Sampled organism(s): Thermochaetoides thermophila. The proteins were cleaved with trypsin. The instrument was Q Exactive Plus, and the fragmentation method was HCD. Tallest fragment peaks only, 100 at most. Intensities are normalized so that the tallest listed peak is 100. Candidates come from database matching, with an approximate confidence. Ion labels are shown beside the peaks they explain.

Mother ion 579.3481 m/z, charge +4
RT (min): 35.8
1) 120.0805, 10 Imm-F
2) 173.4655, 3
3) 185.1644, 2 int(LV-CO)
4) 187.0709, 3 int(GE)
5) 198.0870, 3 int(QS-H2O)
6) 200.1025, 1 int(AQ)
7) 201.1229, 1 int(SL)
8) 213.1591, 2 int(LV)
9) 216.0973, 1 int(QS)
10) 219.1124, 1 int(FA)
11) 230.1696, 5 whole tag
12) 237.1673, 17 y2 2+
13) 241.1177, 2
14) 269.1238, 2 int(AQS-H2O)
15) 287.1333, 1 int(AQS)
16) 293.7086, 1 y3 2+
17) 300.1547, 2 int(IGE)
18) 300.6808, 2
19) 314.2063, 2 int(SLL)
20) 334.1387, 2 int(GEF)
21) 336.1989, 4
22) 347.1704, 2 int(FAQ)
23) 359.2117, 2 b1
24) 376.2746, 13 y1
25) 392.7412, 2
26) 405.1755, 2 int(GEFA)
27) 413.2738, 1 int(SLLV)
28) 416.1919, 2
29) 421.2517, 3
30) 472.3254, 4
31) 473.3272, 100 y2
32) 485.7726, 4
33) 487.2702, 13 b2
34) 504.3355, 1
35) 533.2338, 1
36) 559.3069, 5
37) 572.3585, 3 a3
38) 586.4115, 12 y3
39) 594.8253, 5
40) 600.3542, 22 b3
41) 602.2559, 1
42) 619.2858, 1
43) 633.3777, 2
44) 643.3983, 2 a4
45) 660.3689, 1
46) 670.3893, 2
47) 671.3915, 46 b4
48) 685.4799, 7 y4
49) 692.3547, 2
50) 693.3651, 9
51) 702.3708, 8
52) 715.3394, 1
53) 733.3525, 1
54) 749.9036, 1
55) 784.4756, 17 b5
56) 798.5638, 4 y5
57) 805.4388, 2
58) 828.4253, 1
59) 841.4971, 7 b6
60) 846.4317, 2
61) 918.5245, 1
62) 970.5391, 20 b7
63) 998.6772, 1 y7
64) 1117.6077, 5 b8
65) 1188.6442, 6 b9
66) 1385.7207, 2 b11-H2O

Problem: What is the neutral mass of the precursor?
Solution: (m/z − 1.00728) × 4 = 2313.363 Da.

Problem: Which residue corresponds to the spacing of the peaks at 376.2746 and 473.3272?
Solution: The gap amounts to 97.0526; the matching residue is proline (P) at residue mass 97.0528.

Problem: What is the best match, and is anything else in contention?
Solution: [TMT6plex]-EQLAIGEFAQSLLVIPK[TMT6plex]
P(correct): 0.99
Alternatives: n/a

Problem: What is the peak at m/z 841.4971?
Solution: Peak at m/z 841.4971, assigned b6: the first 6 residues (EQLAIG), charge 1+.

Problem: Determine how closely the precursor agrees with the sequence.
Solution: Expected m/z 579.3501; deviation -3.5 ppm.

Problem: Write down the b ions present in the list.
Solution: b1, b2, b3, b4, b5, b6, b7, b8 and b9.

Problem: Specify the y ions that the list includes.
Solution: y1, y2, y3, y4, y5 and y7.